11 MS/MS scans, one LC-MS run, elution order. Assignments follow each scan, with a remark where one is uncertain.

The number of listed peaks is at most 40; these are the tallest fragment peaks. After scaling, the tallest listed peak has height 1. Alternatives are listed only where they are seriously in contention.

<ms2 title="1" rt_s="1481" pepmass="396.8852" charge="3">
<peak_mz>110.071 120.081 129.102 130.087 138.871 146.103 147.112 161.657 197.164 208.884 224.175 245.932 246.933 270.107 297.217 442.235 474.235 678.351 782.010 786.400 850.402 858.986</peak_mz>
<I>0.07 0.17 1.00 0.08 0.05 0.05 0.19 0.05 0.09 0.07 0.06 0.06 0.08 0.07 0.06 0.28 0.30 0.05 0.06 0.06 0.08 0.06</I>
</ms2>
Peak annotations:
* 147.112 = y1
* 678.351 = y5
* 850.402 = y7
* 474.235 = y8^2
* 129.102 = y1-H2O
* 130.087 = y1-NH3
* 442.235 = y8-CH4SO^2
* 224.175 = b2-H2O
* 270.107 = internal PGD
Top hit: KLPGDDRLM[Oxidation]K
How sure: probable

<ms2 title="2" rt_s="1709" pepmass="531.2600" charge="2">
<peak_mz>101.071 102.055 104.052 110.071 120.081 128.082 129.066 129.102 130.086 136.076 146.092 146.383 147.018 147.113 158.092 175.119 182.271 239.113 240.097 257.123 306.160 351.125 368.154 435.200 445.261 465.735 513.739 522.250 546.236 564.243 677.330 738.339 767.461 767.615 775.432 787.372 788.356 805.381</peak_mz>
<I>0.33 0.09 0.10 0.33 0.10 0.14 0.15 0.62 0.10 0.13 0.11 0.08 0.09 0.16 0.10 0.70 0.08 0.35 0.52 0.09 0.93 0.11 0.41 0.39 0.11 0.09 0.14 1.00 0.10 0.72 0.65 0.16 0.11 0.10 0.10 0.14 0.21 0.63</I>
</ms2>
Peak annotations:
* 175.119 = y1
* 306.160 = y2
* 435.200 = y3
* 564.243 = y4
* 677.330 = y5
* 805.381 = y6
* 257.123 = b2
* 158.092 = y1-NH3
* 546.236 = y4-H2O
* 787.372 = y6-H2O
* 788.356 = y6-NH3
* 239.113 = b2-H2O
* 240.097 = b2-NH3
* 368.154 = b3-NH3
* 738.339 = b6-H2O
* 101.071 = a1
* 522.250 = precursor-H2O^2
* 102.055 = immonium E
* 104.052 = immonium M
Top hit: QQQLEEMR
How sure: probable

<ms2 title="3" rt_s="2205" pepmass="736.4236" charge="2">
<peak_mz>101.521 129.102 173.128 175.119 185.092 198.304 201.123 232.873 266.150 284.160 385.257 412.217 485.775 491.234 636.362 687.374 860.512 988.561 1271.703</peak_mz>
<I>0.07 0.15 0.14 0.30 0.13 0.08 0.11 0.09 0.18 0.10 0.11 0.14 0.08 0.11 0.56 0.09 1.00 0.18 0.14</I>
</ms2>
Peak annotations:
* 175.119 = y1
* 385.257 = y3
* 860.512 = y7
* 988.561 = y8
* 1271.703 = y11
* 636.362 = y11^2
* 201.123 = b2
* 173.128 = a2
* 185.092 = internal PS
* 266.150 = internal PSV-H2O
* 284.160 = internal PSV
* 412.217 = internal PSVQ
Top hit: VTPSVQPHLQPIR
How sure: probable

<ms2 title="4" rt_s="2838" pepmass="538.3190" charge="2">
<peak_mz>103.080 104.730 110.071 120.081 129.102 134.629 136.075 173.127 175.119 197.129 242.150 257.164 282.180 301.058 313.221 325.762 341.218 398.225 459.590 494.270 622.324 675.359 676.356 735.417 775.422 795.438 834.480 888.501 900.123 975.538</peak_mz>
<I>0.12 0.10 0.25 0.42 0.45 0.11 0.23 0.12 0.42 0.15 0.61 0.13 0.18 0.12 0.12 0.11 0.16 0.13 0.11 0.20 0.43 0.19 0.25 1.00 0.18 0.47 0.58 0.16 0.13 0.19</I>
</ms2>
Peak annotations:
* 175.119 = y1
* 494.270 = y4
* 622.324 = y5
* 735.417 = y6
* 834.480 = y7
* 242.150 = b3
* 341.218 = b4
* 313.221 = a4
* 120.081 = immonium F
Top hit: AAVVIQAFTR
How sure: secure

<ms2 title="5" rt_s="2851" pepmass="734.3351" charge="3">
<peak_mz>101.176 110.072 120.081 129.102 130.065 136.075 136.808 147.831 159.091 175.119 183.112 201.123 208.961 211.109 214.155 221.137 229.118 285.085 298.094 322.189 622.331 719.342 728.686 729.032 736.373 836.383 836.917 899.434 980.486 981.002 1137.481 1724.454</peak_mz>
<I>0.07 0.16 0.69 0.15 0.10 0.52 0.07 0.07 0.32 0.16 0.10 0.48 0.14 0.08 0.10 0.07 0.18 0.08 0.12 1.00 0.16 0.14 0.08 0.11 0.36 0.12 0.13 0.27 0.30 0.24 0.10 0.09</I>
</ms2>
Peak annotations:
* 175.119 = y1
* 322.189 = y2
* 622.331 = y5
* 736.373 = y6
* 899.434 = y7
* 229.118 = b2
* 719.342 = y6-NH3
* 211.109 = b2-H2O
* 1137.481 = b10-H2O
* 201.123 = a2
* 298.094 = internal C[Carbamidomethyl]H
* 110.072 = immonium H
* 120.081 = immonium F
* 136.075 = immonium Y
* 159.091 = immonium W
Top hit: EVVC[Carbamidomethyl]HASAWDFYNGKDFR
How sure: probable

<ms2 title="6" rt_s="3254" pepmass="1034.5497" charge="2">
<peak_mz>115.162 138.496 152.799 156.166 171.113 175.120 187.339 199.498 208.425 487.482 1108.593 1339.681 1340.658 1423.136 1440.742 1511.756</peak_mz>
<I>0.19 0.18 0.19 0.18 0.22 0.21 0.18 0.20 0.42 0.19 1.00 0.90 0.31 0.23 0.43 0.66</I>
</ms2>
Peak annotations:
* 175.120 = y1
* 1108.593 = y10
* 1339.681 = y13
* 1440.742 = y14
* 1511.756 = y15
* 171.113 = b2
Top hit: AVLSSVATGSSPGITLTTYSR
How sure: probable

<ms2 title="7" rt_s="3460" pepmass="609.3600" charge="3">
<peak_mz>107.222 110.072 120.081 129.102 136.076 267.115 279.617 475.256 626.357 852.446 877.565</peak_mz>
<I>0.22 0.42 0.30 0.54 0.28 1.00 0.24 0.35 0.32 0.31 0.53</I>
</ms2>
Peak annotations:
* 626.357 = y6
* 852.446 = y8
* 475.256 = y9^2
* 877.565 = b9
Top hit: GGGLRLPLLPPESPGPLR
How sure: uncertain

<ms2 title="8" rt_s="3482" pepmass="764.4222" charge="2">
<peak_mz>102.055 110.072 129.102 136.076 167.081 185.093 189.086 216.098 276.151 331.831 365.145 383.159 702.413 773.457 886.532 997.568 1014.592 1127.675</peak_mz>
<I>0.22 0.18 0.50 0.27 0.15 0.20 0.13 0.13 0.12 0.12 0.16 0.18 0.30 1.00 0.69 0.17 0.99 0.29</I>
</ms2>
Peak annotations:
* 702.413 = y6
* 773.457 = y7
* 886.532 = y8
* 1014.592 = y9
* 1127.675 = y10
* 997.568 = y9-NH3
* 383.159 = b4-H2O
* 102.055 = a1
* 189.086 = a2
* 167.081 = internal SP-H2O
* 185.093 = internal SP
Top hit: ESPSIQLASLEVVR
How sure: probable

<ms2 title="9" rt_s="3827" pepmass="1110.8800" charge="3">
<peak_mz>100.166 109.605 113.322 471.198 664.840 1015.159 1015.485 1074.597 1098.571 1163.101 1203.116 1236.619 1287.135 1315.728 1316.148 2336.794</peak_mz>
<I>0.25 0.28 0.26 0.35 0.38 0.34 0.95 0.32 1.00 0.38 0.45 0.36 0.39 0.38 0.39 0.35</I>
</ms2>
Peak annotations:
* 664.840 = y12^2
* 1098.571 = y20^2
* 1163.101 = y21^2
* 1236.619 = y22^2
* 1287.135 = y23^2
* 1015.159 = y28^3
* 471.198 = internal PGC[Carbamidomethyl]GV
* 1015.485 = y28^3 13C
Top hit: SSIPGC[Carbamidomethyl]GVTFEIVSNIPEDAQGVEEREALAR
How sure: uncertain

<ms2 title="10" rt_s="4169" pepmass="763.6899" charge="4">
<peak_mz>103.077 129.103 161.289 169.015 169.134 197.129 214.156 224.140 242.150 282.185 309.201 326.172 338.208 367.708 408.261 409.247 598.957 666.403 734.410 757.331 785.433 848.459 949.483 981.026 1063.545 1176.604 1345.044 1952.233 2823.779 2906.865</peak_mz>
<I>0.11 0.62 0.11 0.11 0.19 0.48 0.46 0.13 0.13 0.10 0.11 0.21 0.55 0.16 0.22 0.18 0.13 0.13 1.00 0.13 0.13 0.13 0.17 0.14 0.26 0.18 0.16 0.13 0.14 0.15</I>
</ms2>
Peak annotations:
* 409.247 = y3
* 734.410 = y6
* 367.708 = y6^2
* 848.459 = y7
* 949.483 = y8
* 1063.545 = y9
* 1176.604 = y10
* 981.026 = y17^2
* 242.150 = b2
* 129.103 = y1-H2O
* 224.140 = b2-H2O
* 338.208 = b3-NH3
* 408.261 = b4-H2O
* 214.156 = a2
* 169.134 = internal PV-CO
* 197.129 = internal PV
* 326.172 = internal PVE
Top hit: QLLAPVVKEIIDDKSLIINTNPVEVYK
How sure: probable

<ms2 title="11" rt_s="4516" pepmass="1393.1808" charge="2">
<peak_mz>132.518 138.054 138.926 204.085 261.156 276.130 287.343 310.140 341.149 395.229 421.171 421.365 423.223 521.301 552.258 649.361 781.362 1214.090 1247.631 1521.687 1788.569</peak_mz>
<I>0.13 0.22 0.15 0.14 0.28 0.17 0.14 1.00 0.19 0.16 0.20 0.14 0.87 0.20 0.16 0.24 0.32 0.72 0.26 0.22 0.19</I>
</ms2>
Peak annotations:
* 261.156 = y2
* 521.301 = y4
* 649.361 = y5
* 1247.631 = y10
* 1521.687 = y13
* 1214.090 = y22^2
* 781.362 = b7
Top hit: ETQPPDLPTTALGGC[Carbamidomethyl]PSDWIQFLNK
How sure: probable

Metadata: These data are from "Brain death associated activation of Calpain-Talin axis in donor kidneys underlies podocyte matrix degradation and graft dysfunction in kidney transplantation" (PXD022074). Source species: Homo sapiens. The sample: run type: fraction series; material: kidney cortex biopsy, pooled; fraction: gel slice 05. The enzyme used for digestion was trypsin. Mass spectrometer: Q Exactive HF.